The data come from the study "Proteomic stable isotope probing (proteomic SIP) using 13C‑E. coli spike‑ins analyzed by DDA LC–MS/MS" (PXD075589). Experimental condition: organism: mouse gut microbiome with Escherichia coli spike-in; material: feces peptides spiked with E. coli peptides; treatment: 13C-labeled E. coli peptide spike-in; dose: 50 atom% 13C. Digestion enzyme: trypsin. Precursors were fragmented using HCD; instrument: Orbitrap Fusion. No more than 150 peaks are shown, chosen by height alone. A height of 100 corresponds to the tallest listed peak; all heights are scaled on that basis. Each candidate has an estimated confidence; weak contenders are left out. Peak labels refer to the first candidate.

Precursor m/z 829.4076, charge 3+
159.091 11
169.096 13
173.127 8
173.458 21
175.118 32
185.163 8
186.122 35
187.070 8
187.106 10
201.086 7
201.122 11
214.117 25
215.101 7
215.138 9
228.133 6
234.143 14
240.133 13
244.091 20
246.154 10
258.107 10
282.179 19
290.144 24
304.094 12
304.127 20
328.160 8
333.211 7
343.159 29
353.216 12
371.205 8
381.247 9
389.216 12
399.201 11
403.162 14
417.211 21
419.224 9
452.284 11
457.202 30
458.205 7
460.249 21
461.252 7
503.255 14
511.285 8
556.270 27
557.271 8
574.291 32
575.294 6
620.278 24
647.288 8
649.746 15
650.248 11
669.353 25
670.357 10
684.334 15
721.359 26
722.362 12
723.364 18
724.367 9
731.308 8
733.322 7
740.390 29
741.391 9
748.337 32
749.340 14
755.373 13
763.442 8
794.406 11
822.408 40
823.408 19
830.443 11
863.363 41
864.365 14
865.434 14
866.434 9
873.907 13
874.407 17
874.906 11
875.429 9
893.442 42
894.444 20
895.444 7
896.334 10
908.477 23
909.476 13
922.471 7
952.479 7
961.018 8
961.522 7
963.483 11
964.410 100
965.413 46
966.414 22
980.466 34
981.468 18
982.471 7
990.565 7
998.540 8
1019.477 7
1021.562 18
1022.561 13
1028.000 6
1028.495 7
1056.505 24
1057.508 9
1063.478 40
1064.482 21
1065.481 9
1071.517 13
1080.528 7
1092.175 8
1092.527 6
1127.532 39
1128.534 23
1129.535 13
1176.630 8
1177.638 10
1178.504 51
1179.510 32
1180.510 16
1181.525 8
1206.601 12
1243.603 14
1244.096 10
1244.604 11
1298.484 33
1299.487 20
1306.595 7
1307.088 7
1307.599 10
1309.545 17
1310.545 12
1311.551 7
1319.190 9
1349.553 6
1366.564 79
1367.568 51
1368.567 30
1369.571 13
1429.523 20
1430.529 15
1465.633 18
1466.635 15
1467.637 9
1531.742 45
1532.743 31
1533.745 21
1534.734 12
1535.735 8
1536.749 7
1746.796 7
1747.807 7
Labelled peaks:
| m/z | ion |
|---|---|
| 175.12 | y1 |
| 290.14 | y2 |
| 460.25 | y4 |
| 620.28 | y5 |
| 748.34 | y6 |
| 863.36 | y7 |
| 964.41 | y8 |
| 1063.48 | y9 |
| 1178.50 | y10 |
| 1309.55 | y11 |
| 1366.56 | y12 |
| 1465.63 | y13 |
| 733.32 | y13++ |
| 1746.80 | y16 |
| 873.91 | y16++ |
| 214.12 | b2 |
| 328.16 | b3 |
| 457.20 | b4 |
| 556.27 | b5 |
| 669.35 | b6 |
| 740.39 | b7 |
| 908.48 | b9 |
| 1021.56 | b10 |
| 731.31 | y6-NH3 |
| 1071.52 | y20-NH3++ |
| 723.36 | b7-NH3 |
| 186.12 | a2 |
| 1243.60 | parent++ |
| 169.10 | AP internal |
| 173.13 | VT-CO internal |
| 187.11 | DV-CO internal |
| 201.12 | VT internal |
| 215.10 | DV internal |
| 240.13 | APA internal |
| 244.09 | NE internal |
| 282.18 | IAP internal |
| 304.09 | GMD internal |
| 343.16 | VNE internal |
| 353.22 | IAPA internal |
| 381.25 | VIAP internal |
| 403.16 | VGMD internal |
| 458.21 | b4 13C |
| 461.25 | y4 13C |
| 557.27 | b5 13C |
| 670.36 | b6 13C |
| 724.37 | b7-NH3 13C |
| 741.39 | b7 13C |
| 749.34 | y6 13C |
| 864.37 | y7 13C |
| 874.41 | y16++ 13C |
| 874.91 | y16++ 13C2 |
| 909.48 | b9 13C |
| 965.41 | y8 13C |
| 966.41 | y8 13C2 |
| 1022.56 | b10 13C |
| 1064.48 | y9 13C |
| 1065.48 | y9 13C2 |
| 1179.51 | y10 13C |
| 1180.51 | y10 13C2 |
| 1244.10 | parent++ 13C |
| 1244.60 | parent++ 13C2 |
| 1310.55 | y11 13C |
| 1311.55 | y11 13C2 |
| 1367.57 | y12 13C |
| 1368.57 | y12 13C2 |
| 1369.57 | y12 13C3 |
| 1466.64 | y13 13C |
| 1467.64 | y13 13C2 |
| 1747.81 | y16 13C |
Peptide candidates:
1. NVNEVIAPALVGMDVTDQC[+57.0215]GIDR 99%
Theoretical neutral mass: 2485.1941 Da
Intensity explained: 56%
Cleavages seen: 19 of 22
Precursor neutral mass: 2485.201 Da